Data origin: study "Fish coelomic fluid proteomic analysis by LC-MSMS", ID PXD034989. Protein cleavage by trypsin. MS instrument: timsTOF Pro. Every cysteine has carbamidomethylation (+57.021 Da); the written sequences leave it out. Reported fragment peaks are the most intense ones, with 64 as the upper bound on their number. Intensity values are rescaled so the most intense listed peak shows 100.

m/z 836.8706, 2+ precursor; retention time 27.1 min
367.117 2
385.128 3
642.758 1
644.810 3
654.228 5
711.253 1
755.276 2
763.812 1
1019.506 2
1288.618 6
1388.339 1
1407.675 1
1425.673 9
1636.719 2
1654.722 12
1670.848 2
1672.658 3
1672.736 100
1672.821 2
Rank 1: CSHPGDTPNGNFELK
How sure: very likely
Mods: only the fixed ones
Backbone bonds with an ion: 6 of 14
Neutral mass: 1671.727 Da
Order taken from the database: C1-S2, P4-D6, P8-F12, E13-L14
Marked peaks: 1019.506 -> y9, 1288.618 -> y12, 644.810 -> y12^2+, 1425.673 -> y13, 385.128 -> b3, 654.228 -> b6, 755.276 -> b7, 642.758 -> b12^2+, 763.812 -> b14^2+, 1407.675 -> y13-18, 367.117 -> b3-18, 1672.736 -> parent